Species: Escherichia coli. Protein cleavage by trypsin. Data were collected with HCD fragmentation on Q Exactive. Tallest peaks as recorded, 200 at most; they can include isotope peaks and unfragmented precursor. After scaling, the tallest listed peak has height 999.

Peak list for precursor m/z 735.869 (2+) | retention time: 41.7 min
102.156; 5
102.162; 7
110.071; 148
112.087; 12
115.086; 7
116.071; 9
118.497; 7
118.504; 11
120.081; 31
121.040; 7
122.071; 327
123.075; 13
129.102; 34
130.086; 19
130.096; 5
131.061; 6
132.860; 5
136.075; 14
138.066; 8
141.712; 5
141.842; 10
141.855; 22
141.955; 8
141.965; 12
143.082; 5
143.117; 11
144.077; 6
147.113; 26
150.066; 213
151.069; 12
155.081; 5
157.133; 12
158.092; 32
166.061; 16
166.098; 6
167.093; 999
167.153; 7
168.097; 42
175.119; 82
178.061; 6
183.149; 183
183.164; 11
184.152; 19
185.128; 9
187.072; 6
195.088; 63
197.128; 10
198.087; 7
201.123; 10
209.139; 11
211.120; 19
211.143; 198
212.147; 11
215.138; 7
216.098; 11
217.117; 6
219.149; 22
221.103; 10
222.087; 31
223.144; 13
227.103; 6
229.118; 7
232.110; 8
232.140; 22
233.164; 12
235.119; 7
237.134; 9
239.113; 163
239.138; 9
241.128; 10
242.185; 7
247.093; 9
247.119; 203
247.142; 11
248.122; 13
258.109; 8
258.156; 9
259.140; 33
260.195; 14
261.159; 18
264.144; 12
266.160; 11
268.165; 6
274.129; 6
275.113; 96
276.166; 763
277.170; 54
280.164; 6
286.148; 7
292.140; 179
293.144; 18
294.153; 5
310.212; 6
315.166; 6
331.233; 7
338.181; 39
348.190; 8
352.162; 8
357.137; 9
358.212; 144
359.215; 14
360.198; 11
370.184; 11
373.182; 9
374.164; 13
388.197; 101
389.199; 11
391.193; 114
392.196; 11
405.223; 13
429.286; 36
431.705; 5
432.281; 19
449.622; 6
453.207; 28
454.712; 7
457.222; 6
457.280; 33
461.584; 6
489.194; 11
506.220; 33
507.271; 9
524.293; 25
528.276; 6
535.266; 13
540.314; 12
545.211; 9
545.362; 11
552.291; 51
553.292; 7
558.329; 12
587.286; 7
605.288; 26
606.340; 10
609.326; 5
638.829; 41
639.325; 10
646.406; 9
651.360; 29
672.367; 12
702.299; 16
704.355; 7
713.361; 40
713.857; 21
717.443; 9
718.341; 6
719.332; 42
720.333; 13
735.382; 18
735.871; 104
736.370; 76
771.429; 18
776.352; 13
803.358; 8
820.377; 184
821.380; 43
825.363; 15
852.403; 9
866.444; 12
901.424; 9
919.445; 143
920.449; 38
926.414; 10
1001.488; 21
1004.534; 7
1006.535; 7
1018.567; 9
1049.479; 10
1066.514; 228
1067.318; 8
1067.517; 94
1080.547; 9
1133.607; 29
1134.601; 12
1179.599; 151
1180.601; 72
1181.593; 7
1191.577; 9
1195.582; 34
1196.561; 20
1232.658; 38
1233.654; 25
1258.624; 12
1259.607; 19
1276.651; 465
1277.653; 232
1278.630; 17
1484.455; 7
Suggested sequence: (+57.02)-HPLFVTNVDDTR
Confidence: tentative, 60%
Close rivals: H(+57.02)PLFVTNVDDTR (speculative, 25%)
Protein match: NADH-quinone oxidoreductase subunit G (nuoG, Q8XCX2)
Location: 427-438
Annotation for the first candidate:
175.12,y1 +R
276.17,y2 +T
391.19,y3 +D
506.22,y4 +D
605.29,y5 +V
719.33,y6 +N
820.38,y7 +T
919.45,y8 +V
1066.51,y9 +F
1179.60,y10 +L
1276.65,y11 +P
638.83,y11++
195.09,b1 +(+57.02)-H
292.14,b2 +P
405.22,b3 +L
552.29,b4 +F
651.36,b5 +V
866.44,b7 +TN
1080.55,b9 +VD
1195.58,b10 +D
158.09,y1-NH3
258.16,y2-H2O
259.14,y2-NH3
373.18,y3-H2O
374.16,y3-NH3
489.19,y4-NH3
702.30,y6-NH3
803.36,y7-NH3
1049.48,y9-NH3
274.13,b2-H2O
167.09,a1
264.14,a2
735.87,p++
183.15,int. PL-CO
198.09,int. TN-H2O
201.12,int. VT
211.14,int. PL
216.10,int. TN
219.15,int. FV-CO
233.16,int. LF-CO
247.14,int. FV
261.16,int. LF
315.17,int. VTN
348.19,int. FVT
358.21,int. PLF
457.28,int. PLFV
558.33,int. PLFVT
672.37,int. PLFVTN
110.07,H immonium
112.09,R-NH3 immonium
120.08,F immonium
168.10,a1 isotope
184.15,int. PL-CO isotope
212.15,int. PL isotope
277.17,y2 isotope
293.14,b2 isotope
359.22,int. PLF isotope
392.20,y3 isotope
553.29,b4 isotope
639.33,y11++ isotope
720.33,y6 isotope
736.37,p++ isotope
821.38,y7 isotope
920.45,y8 isotope
1067.52,y9 isotope
1180.60,y10 isotope
1277.65,y11 isotope